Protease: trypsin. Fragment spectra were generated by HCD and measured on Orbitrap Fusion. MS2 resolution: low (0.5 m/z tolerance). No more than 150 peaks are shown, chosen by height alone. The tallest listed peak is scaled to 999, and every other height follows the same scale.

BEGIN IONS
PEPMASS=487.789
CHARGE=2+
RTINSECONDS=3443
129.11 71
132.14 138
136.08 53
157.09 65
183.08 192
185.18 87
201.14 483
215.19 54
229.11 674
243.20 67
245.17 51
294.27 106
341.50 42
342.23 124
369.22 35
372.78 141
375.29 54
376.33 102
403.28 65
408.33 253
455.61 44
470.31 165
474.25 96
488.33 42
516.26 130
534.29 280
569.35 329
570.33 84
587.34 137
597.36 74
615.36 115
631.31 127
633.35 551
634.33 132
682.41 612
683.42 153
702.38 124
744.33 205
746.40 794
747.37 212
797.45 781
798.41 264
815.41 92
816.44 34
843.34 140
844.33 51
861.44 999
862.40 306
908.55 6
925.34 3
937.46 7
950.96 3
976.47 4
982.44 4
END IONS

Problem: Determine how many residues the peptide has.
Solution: 8 residues long.

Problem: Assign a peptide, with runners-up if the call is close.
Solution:
1. IDIVRM[+15.9949]VL | 0.99

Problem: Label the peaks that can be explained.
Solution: y1 132.14, y4 534.29, y5 633.35, y6 746.40, y7 861.44, b2 229.11, b3 342.23, b5 597.36, b6 744.33, b6 2+ 372.78, y4-H2O 516.26, y5-H2O 615.36, a2 201.14, a7 815.41, y5 13C 634.33, y6 13C 747.37, y7 13C 862.40

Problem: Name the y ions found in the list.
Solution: y1, y4, y5, y6 and y7.